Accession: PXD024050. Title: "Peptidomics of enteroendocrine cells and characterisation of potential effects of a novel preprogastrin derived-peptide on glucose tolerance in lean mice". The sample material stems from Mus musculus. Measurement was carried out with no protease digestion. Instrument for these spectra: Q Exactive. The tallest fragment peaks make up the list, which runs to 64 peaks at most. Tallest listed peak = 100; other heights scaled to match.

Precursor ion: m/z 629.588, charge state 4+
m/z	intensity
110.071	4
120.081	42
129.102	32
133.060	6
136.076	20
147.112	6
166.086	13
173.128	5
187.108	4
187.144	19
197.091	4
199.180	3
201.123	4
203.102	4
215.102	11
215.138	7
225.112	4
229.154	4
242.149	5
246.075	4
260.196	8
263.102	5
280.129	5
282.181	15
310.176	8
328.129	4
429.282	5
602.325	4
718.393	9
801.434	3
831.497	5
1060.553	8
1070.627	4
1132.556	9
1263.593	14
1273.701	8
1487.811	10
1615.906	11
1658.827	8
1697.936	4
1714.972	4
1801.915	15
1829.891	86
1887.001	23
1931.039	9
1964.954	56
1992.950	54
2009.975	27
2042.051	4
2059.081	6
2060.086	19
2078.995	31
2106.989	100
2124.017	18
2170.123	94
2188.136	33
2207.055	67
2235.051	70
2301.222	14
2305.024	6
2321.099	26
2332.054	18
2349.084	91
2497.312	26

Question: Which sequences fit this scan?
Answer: [Acetyl]-ATLQESEVKVDGEQKLSKNELK
Confidence in the match: 99%
Alternative assignments: none

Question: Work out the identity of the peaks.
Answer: 2170.12 y_19-18; 2188.14 y_19; 129.10 y_1-18; 2060.09 y_18; 2301.22 y_20; 1615.91 y_14; 215.10 b_2; 1487.81 y_13; 1931.04 y_17; 1273.70 y_11; 260.20 y_2; 310.18 b_3-18; 147.11 y_1; 831.50 y_7; 187.11 a_2; 1714.97 y_15; 197.09 b_2-18; 2042.05 y_18-18; 1697.94 y_15-17; 1070.63 y_9-17; 801.43 y_21^3

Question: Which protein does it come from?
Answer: Lysine--tRNA ligase (Kars1, Q99MN1), residues 2 to 23.

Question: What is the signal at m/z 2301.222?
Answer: The identity of the m/z 2301.222 peak is y_20: the last 20 residues (LQESEVKVDGEQKLSKNELK), charge 1+.

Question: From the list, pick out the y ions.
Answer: y1, y2, y7, y11, y13, y14, y15, y17, y18, y19, y20 and y21.

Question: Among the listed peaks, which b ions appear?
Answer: b2.